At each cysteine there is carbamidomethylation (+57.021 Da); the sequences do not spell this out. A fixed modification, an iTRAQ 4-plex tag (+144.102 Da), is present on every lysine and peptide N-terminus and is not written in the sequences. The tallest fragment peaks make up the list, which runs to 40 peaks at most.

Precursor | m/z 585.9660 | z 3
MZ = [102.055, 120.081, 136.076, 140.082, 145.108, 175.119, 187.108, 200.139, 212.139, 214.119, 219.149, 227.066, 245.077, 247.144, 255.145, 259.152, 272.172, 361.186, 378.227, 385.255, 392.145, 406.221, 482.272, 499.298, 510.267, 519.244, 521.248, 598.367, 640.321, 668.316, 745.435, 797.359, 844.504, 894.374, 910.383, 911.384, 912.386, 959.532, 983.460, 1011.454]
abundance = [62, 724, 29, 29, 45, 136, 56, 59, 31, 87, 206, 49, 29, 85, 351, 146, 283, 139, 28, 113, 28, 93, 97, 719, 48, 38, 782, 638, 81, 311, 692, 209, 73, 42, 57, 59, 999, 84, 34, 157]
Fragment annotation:
175.12  y1
272.17  y2
385.26  y3
499.30  y4
598.37  y5
745.44  y6
844.50  y7
959.53  y8
259.15  b1
406.22  b2
521.25  b3
668.32  b4
797.36  b5
912.39  b6
1011.45  b7
255.15  y2-NH3
482.27  y4-NH3
894.37  b6-H2O
378.23  a2
640.32  a4
983.46  a7
214.12  int VN
219.15  int VF-CO
227.07  int ED-H2O
245.08  int ED
247.14  int VF
361.19  int FVN
392.15  int DFE
102.06  immonium E
120.08  immonium F
145.11  cleaved tag
Rank 1: NFDFEDVFVNIPR
Conf.: very strong, 99%
Formula: C79[13C]3H118N19[15N]O23
Share of listed intensity explained: 95%
Cleavages seen: 12 of 12
Source protein: NADH dehydrogenase [ubiquinone] 1 alpha subcomplex subunit 9, mitochondrial (Ndufa9, Q9DC69)
Position in protein: 138-150
Observed mass: 1754.876 Da
Residues whose order the peaks leave open: none

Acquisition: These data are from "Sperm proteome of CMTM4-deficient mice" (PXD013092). Organism(s): Mus musculus. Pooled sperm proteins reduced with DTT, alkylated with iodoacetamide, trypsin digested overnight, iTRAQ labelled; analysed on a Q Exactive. Conditions of this sample: material: sperm; itraq mix: Cmtm4 knockout and wild type. Proteolytic enzyme: trypsin. Source instrument: Q Exactive.